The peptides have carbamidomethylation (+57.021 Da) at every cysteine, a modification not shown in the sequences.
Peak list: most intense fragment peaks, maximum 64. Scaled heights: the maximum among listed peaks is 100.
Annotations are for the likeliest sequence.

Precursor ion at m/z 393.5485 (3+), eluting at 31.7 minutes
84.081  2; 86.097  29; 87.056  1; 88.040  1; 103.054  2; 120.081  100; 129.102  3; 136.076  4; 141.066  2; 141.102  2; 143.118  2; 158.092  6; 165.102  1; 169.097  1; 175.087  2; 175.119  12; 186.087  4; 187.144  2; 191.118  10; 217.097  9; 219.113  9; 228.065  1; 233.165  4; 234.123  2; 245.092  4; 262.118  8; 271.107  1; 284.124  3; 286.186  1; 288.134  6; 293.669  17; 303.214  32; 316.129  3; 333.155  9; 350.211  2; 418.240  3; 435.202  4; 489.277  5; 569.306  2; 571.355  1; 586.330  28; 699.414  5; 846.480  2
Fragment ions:
  175.12 y(1) +R
  303.21 y(2) +K
  418.24 y(3) +D
  489.28 y(4) +A
  586.33 y(5) +P
  293.67 y(5)++
  699.41 y(6) +L
  350.21 y(6)++
  846.48 y(7) +F
  262.12 b(2) +FN
  333.16 b(3) +A
  158.09 y(1)-NH3
  286.19 y(2)-NH3
  569.31 y(5)-NH3
  245.09 b(2)-NH3
  316.13 b(3)-NH3
  234.12 a(2)
  141.10 PA-CO internal
  169.10 PA internal
  186.09 NA internal
  191.12 AF-CO internal
  219.11 AF internal
  284.12 PAD internal
  84.08 K-NH3 immonium
  86.10 L/I immonium
  87.06 N immonium
  88.04 D immonium
  120.08 F immonium
Best match: FNAFLPADKR
Probability: 0.99
Error: -0.6 ppm | Explained intensity: 88% | Cleavages seen: 8 of 9 | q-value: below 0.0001 | Neutral mass: 1177.624 Da | Residues whose order the peaks leave open: F1-N2

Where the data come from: The biological material was derived from Phaeodactylum tricornutum. Sample details: material: cells. Enzyme: trypsin. The experiment used Q Exactive Plus as its mass spectrometer.